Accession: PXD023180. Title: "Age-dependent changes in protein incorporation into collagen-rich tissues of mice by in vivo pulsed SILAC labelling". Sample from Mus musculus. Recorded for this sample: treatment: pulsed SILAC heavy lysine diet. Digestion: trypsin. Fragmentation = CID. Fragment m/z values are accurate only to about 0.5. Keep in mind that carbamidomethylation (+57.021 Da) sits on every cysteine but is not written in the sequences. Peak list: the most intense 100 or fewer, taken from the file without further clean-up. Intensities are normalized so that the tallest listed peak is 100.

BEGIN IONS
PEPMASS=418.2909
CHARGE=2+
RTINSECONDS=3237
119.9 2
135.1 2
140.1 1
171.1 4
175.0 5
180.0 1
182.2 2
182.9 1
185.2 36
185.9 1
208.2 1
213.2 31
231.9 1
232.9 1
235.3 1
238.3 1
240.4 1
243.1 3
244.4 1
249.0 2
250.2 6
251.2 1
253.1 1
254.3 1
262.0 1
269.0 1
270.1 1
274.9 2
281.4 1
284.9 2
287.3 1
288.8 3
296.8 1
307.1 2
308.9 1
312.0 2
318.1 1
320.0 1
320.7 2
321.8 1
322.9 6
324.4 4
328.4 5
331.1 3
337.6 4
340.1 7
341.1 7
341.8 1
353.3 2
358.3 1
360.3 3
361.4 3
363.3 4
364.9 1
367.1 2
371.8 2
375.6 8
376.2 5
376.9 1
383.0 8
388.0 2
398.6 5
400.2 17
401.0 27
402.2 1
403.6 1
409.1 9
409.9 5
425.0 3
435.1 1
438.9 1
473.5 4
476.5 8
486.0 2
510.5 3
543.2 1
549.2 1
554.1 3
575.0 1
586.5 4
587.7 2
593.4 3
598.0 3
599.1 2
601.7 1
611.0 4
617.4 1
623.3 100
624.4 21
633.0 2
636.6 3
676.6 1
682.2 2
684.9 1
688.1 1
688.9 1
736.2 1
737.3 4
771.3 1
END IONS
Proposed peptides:
1. VLFLIPK[+6.0201] (95%)
Elemental formula: C37[13C]6H72N8O8; Theoretical neutral mass: 834.5674 Da; Precursor mass error: -0.2 ppm; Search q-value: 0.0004; Order not fixed by the main ion series: V1-L2, P6-K7
Assignments: y2+ 250.2, y3+ 363.3, y4+ 476.5, y5+ 623.3, b2+ 213.2, b3+ 360.3, b4+ 473.5, b5+ 586.5, a2+ 185.2, parent-H2O++ 409.1, y5+ iso1 624.4